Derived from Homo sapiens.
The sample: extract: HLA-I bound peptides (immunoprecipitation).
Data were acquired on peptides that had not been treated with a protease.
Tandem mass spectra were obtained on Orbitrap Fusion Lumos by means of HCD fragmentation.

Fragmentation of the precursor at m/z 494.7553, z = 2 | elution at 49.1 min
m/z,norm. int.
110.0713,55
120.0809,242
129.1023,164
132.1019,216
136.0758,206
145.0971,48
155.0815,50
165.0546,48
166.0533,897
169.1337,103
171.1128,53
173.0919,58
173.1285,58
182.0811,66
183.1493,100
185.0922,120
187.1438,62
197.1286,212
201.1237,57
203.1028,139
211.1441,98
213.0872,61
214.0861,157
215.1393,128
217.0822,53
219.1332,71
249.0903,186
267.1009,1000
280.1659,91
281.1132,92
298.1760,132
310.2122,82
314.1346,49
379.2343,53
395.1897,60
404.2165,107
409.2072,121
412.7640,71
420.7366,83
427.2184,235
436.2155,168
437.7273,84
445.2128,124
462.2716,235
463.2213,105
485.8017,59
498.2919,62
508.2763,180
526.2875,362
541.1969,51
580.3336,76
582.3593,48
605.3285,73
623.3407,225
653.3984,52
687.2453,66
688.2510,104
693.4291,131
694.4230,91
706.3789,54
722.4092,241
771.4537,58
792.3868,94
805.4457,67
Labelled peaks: 166.05: y1 +M[Oxidation], 267.10: y2 +T, 463.22: y4 +PV, 792.39: y7 +LSE, 197.13: b2 +VP, 310.21: b3 +L, 526.29: b5 +SE, 623.34: b6 +P, 722.41: b7 +V, 203.10: y2-CH4SO, 249.09: y2-H2O, 445.21: y4-H2O, 379.23: b4-H2O, 508.28: b5-H2O, 605.33: b6-H2O, 805.45: b8-H2O, 169.13: a2, 498.29: a5, 173.13: int(LS-CO), 183.15: int(PL-CO), 201.12: int(LS), 211.14: int(PL), 217.08: int(SE), 280.17: int(PLS-H2O), 298.18: int(PLS), 314.13: int(SEP), 427.22: int(PLSE)
Potential peptides: {"VPLSEPVTM[Oxidation]": "95%"}
PTMs: oxidation on M9
Formula: C43H73N9O15S
Precursor mass error: +1.4 ppm
Bonds covered: 6 of 8
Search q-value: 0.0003
Organism: Homo sapiens
Observed mass: 987.496 Da